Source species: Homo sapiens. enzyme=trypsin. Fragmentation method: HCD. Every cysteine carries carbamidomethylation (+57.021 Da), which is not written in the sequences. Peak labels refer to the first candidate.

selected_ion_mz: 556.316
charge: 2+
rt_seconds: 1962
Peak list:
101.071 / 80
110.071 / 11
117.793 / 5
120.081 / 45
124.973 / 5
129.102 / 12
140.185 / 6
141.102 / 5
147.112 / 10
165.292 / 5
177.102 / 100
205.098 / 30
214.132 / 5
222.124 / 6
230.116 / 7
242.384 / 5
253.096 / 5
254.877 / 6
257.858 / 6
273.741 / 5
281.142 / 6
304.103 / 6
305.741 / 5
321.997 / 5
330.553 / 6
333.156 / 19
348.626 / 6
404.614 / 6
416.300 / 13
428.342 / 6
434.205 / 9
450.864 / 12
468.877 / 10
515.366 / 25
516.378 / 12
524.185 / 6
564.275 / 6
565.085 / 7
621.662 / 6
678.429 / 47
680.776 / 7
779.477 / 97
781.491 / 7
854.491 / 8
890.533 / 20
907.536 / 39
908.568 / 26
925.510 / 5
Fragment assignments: 147.112 (y1 +K) | 416.300 (y3 +LR) | 515.366 (y4 +V) | 678.429 (y5 +Y) | 779.477 (y6 +T) | 907.536 (y7 +Q) | 205.098 (b2 +GF) | 333.156 (b3 +Q) | 434.205 (b4 +T) | 129.102 (y1-H2O) | 177.102 (a2) | 230.116 (internal QT) | 101.071 (Q immonium) | 120.081 (F immonium)
Suggested sequence: GFQTYVLRK, probability 99%
Mods: none; Formula: C52H82N14O13; Calculated mass: 1110.6186 Da; Protein: Acyl-CoA dehydrogenase family member 11 (ACAD11, Q709F0); Measured neutral mass: 1110.617 Da